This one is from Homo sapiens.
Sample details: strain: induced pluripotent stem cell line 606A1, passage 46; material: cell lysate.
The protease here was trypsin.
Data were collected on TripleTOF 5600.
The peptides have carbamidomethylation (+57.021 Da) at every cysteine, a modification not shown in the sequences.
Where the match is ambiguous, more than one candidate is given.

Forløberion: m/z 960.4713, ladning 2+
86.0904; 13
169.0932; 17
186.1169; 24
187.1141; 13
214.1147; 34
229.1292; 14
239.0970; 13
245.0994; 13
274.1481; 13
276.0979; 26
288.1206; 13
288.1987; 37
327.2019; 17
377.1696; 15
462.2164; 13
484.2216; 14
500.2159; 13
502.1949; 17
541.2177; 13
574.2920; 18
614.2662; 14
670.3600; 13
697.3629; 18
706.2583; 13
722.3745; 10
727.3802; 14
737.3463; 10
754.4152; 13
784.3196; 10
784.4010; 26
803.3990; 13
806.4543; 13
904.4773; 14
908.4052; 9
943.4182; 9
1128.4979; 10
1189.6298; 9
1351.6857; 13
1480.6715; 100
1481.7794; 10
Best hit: NVLLPECFYSFFDLR
ID confidence: good
Modifications: only the fixed ones
Precursor error: -0.4 ppm
Protein: Epithelial splicing regulatory protein 1 (ESRP1, Q6NXG1)
Residues: 126-140
Protein's organism: Homo sapiens
Observed mass: 1918.928 Da
Residues whose order the peaks leave open: N1-V2, P5-Y9, F11-D13, L14-R15
Labelled peaks: b2 = 214.11 | y2 = 288.20 | b3 = 327.20 | int. LPEC = 500.22 | y5 = 697.36 | y6 = 784.40 | y11 = 1480.67